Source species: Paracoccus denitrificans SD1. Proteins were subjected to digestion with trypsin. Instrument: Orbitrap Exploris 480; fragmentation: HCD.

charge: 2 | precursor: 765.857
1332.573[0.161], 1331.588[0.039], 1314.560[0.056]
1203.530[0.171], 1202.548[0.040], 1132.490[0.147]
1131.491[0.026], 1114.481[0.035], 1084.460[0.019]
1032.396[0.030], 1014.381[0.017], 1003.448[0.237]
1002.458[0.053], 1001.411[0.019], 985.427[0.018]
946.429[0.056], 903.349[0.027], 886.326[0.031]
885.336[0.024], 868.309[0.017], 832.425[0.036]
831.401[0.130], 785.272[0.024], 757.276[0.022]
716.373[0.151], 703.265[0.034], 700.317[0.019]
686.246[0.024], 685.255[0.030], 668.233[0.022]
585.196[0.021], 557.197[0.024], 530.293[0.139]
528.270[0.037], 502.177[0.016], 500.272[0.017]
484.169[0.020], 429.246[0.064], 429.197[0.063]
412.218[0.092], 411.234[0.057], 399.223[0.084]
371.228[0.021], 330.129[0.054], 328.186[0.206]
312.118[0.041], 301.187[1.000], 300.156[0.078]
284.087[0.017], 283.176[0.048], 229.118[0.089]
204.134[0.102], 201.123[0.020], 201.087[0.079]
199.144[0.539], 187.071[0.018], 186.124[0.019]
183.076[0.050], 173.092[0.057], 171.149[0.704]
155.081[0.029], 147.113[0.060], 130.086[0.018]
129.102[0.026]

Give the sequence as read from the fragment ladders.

The precursor has m/z 765.857 and charge 2+, which gives a neutral mass of 1529.699 Da.

The y series goes from the C-terminus, and its starting value is water plus a proton (19.018):
y1 147.113: +128.095 = K
y2 204.134: +57.021 = G
y3 301.187: +97.053 = P
y4 429.246: +128.059 = Q
y5 530.293: +101.047 = T
y6 716.373: +186.080 = W
y7 831.401: +115.028 = a mass that would fit D
y8 946.429: +115.028 = D
y9 1003.448: +57.019 = G
y10 1132.490: +129.042 = E
y11 1203.530: +71.040 = A
y12 1332.573: +129.043 = E
Mass difference, last y ion to MH+: 198.13 = a mass that would fit V + V

Stepping through the b ions from the N-terminus, beginning from a proton (1.007):
b2 199.144: +198.137 = a mass that would fit V + V
b3 328.186: +129.042 = E
b4 399.223: +71.037 = A
b5 528.270: +129.047 = E
b7 700.317: +172.047 = a gap, perhaps D + G
b9 1001.411: +301.094 = a gap, perhaps D + W

Result: {198.137}EAEGD{115.028}WTQPGK, incomplete where a mass is shown.

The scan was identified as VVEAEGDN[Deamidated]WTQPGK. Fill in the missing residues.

- VV: calculated 198.137, observed 198.137
- N[Deamidated]: calculated 115.027, observed 115.028
The peptide's calculated mass is 1529.700 Da.

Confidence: 99%
Matched peaks:
mz,ion
129.102,y1-H2O
130.086,y1-NH3
147.113,y1
155.081,PG internal
171.149,a2
173.092,EA-CO internal
183.076,EA-H2O internal
186.124,y2-H2O
187.071,EG internal
199.144,b2
201.087,EA internal
201.123,VE-CO internal
204.134,y2
229.118,VE internal
283.176,y3-H2O
300.156,VEA internal
301.187,y3
312.118,EAE-H2O internal
328.186,b3
330.129,EAE internal
371.228,a4
399.223,b4
411.234,y4-H2O
412.218,y4-NH3
429.197,VEAE internal
429.246,y4
500.272,a5
528.270,b5
530.293,y5
700.317,b7
716.373,y6
831.401,y7
946.429,y8
1001.411,b9
1003.448,y9
1084.460,b10-H2O
1114.481,y10-H2O
1132.490,y10
1203.530,y11
1314.560,y12-H2O
1332.573,y12